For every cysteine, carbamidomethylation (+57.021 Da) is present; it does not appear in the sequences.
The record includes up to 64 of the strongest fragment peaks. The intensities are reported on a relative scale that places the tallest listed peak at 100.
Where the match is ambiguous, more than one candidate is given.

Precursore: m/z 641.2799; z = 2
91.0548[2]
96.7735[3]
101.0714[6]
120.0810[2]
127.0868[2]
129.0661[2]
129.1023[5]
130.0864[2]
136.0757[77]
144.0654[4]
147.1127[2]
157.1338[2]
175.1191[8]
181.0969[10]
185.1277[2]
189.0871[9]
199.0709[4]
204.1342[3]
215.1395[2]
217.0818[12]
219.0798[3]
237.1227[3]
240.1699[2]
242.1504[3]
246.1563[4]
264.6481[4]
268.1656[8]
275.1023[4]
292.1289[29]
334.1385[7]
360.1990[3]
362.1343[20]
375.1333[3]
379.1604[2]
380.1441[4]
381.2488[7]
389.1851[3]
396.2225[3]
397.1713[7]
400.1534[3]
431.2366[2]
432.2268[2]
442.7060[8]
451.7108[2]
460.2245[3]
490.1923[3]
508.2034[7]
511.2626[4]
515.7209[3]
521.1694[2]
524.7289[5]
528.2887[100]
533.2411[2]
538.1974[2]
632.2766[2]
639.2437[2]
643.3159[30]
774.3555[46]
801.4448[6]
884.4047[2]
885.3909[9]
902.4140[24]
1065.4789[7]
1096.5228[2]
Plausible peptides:
- DTYQMDPANAR, probability 99%
Mods: none | Backbone bonds with an ion: 9 of 10 | Residues whose order the peaks leave open: D1-T2
Assignments:
91.0548[2] "?"
96.7735[3] "?"
101.0714[6] "imm. Q"
120.0810[2] "?"
127.0868[2] "?"
129.0661[2] "?"
129.1023[5] "?"
130.0864[2] "?"
136.0757[77] "imm. Y"
144.0654[4] "?"
147.1127[2] "?"
157.1338[2] "?"
175.1191[8] "y(1)"
181.0969[10] "?"
185.1277[2] "?"
189.0871[9] "a(2)"
199.0709[4] "b(2)-H2O"
204.1342[3] "?"
215.1395[2] "?"
217.0818[12] "b(2)"
219.0798[3] "?"
237.1227[3] "?"
240.1699[2] "?"
242.1504[3] "?"
246.1563[4] "y(2)"
264.6481[4] "y(5)²⁺"
268.1656[8] "?"
275.1023[4] "?"
292.1289[29] "int(YQ)"
334.1385[7] "?"
360.1990[3] "y(3)"
362.1343[20] "b(3)-H2O"
375.1333[3] "int(QMD)"
379.1604[2] "?"
380.1441[4] "b(3)"
381.2488[7] "?"
389.1851[3] "?"
396.2225[3] "?"
397.1713[7] "?"
400.1534[3] "?"
431.2366[2] "y(4)"
432.2268[2] "?"
442.7060[8] "y(8)-H2O²⁺"
451.7108[2] "y(8)²⁺"
460.2245[3] "?"
490.1923[3] "b(4)-H2O"
508.2034[7] "b(4)"
511.2626[4] "y(5)-NH3"
515.7209[3] "?"
521.1694[2] "?"
524.7289[5] "y(9)-NH3²⁺"
528.2887[100] "y(5)"
533.2411[2] "y(9)²⁺"
538.1974[2] "int(YQMD)"
632.2766[2] "p-H2O²⁺"
639.2437[2] "b(5)"
643.3159[30] "y(6)"
774.3555[46] "y(7)"
801.4448[6] "?"
884.4047[2] "y(8)-H2O"
885.3909[9] "y(8)-NH3"
902.4140[24] "y(8)"
1065.4789[7] "y(9)"
1096.5228[2] "?"

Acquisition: Experimental condition: organism: Synechococcus; treatment: cyanophage infection. The peptides result from digestion with trypsin. Note that the data were acquired on Q Exactive with HCD fragmentation.